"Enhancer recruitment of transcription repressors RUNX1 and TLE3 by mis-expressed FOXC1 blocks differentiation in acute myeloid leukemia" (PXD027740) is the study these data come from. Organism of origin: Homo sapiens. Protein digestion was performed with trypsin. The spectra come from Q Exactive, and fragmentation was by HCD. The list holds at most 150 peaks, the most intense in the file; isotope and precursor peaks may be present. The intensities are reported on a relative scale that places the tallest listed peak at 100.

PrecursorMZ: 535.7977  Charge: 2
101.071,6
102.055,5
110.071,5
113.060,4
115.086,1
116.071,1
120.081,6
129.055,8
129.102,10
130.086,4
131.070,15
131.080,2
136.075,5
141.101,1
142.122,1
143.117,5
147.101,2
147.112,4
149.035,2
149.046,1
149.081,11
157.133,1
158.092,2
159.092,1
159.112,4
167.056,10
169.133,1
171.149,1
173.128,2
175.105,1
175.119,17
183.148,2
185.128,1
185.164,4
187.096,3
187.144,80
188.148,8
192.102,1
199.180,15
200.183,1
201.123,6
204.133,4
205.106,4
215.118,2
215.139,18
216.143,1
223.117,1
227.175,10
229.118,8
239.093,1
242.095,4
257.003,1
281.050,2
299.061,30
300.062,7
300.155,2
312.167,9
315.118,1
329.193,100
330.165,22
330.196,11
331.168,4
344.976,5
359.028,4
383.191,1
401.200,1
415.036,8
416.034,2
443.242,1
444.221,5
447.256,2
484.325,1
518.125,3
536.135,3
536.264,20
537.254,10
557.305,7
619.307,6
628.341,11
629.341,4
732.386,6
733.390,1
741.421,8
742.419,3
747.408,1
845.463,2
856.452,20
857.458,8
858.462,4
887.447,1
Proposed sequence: TLDLALDPGR 99%
Modifications: none | Elemental formula: C46H79N13O16 | Calculated monoisotopic mass: 1069.5768 Da | Intensity explained: 56% | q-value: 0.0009 | Protein's organism: Homo sapiens | Precursor neutral mass: 1069.581 Da
Peak identities:
m/z 329.19: y(3)
m/z 187.14: a(2)
m/z 330.17: b(3)
m/z 856.45: y(8)
m/z 215.14: b(2)
m/z 175.12: y(1)
m/z 330.20: y(3) iso1
m/z 628.34: y(6)
m/z 312.17: y(3)-NH3
m/z 741.42: y(7)
m/z 188.15: a(2) iso1
m/z 229.12: int. LD
m/z 857.46: y(8) iso1
m/z 557.31: y(5)
m/z 201.12: int. LD-CO
m/z 444.22: y(4)
m/z 331.17: b(3) iso1
m/z 629.34: y(6) iso1
m/z 858.46: y(8) iso2
m/z 742.42: y(7) iso1
m/z 300.16: int. DLA
m/z 158.09: y(1)-NH3
m/z 185.13: int. LA
m/z 216.14: b(2) iso1
m/z 383.19: int. LDPG
m/z 157.13: int. LA-CO